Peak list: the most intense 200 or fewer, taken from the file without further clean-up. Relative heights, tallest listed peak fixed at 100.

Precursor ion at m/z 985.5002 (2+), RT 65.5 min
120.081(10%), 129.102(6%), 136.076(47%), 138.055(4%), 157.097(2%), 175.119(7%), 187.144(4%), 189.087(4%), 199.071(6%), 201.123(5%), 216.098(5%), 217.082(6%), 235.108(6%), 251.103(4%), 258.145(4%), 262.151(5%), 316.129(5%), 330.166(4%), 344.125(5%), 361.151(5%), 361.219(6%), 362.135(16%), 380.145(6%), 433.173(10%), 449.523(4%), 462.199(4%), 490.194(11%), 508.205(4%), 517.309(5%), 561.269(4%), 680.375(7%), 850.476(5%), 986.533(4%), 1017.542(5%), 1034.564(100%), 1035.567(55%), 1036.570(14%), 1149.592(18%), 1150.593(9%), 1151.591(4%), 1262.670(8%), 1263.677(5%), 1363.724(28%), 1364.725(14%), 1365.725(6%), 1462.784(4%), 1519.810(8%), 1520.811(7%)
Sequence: ESYAGVTLDPSGIYGVVSR (prob. 99%)
Modified residues: none
Theoretical neutral mass: 1968.9793 Da
Backbone bonds with an ion: 14 of 18
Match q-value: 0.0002
Organism: Equus caballus
Precursor neutral mass: 1968.986 Da
Residues whose order the peaks leave open: E1-S2, P10-S11, G12-I13, G15-V16
Fragment ions: 175.119 -> y_1, 262.151 -> y_2, 361.219 -> y_3, 517.309 -> y_5, 680.375 -> y_6, 850.476 -> y_8, 1034.564 -> y_10, 1149.592 -> y_11, 1262.670 -> y_12, 1363.724 -> y_13, 1462.784 -> y_14, 1519.810 -> y_15, 217.082 -> b_2, 380.145 -> b_3, 508.205 -> b_5, 1017.542 -> y_10-NH3, 199.071 -> b_2-H2O, 362.135 -> b_3-H2O, 433.173 -> b_4-H2O, 490.194 -> b_5-H2O, 189.087 -> a_2, 129.102 -> GV-CO internal, 157.097 -> GV internal, 201.123 -> VT internal, 235.108 -> YA internal, 251.103 -> SY internal, 258.145 -> GVT internal, 330.166 -> TLD internal, 136.076 -> Imm-Y, 1035.567 -> y_10 13C, 1036.570 -> y_10 13C2, 1150.593 -> y_11 13C, 1151.591 -> y_11 13C2, 1263.677 -> y_12 13C, 1364.725 -> y_13 13C, 1365.725 -> y_13 13C2, 1520.811 -> y_15 13C

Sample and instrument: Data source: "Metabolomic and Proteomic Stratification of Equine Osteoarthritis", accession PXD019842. Organism of origin: Equus caballus. Sample details: material: synovial fluid; extract: ProteoMiner depleted. The protease here was trypsin. The spectra were recorded on Q Exactive.